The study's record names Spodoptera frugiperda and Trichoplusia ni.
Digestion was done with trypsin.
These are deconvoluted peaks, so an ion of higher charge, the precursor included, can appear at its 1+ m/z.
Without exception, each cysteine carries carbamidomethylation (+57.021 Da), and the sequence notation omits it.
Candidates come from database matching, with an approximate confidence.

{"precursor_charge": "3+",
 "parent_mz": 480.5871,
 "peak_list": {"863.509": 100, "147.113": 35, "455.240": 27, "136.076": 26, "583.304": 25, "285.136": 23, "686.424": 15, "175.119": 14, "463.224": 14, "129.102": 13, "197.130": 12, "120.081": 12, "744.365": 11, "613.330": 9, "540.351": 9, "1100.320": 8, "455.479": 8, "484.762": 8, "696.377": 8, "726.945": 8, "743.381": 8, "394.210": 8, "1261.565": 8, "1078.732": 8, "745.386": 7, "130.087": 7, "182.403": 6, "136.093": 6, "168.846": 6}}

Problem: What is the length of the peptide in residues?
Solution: It contains 12 residues.

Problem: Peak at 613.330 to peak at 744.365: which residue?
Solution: The peaks are 131.035 apart, matching methionine (M) with residue mass 131.040.

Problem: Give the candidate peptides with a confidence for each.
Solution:
1. HFGLQLMEHTVK: 0.99

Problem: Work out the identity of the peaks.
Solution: 120.081 -> F immonium, 129.102 -> y1-18, 130.087 -> y1-17, 147.113 -> y1, 285.136 -> b2, 455.240 -> b4, 583.304 -> b5, 613.330 -> y5, 696.377 -> b6, 744.365 -> y6

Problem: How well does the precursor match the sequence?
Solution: The calculated value is m/z 480.5870, and the resulting error is +0.3 ppm.

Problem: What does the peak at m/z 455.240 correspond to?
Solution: The peak at m/z 455.240 belongs to b4, i.e. the first 4 residues (HFGL), charge 1+.

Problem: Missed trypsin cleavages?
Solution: Zero missed sites.